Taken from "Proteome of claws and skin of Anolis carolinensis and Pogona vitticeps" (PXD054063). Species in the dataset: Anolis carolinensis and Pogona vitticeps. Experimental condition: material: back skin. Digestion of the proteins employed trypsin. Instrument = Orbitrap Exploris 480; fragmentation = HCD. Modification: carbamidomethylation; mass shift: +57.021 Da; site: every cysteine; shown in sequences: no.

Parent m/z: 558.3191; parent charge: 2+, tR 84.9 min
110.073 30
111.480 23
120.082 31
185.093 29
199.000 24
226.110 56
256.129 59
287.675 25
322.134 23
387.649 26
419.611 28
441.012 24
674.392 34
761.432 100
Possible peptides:
* [Acetyl]-AAAVSVFPGVR (0.90)
Mods: acetylation on the N-terminus
Calculated mass: 1114.6135 Da
Mass error: +9.1 ppm
Bonds covered: 4 of 10
Protein match: Histone-arginine methyltransferase CARM1 (CARM1, A0A6J0TFG2)
Taxon: Pogona vitticeps
Measured neutral mass: 1114.624 Da
Ion assignments: 674.392 (y(6)+); 761.432 (y(7)+); 185.093 (b(2)+); 256.129 (b(3)+); 120.082 (immonium F)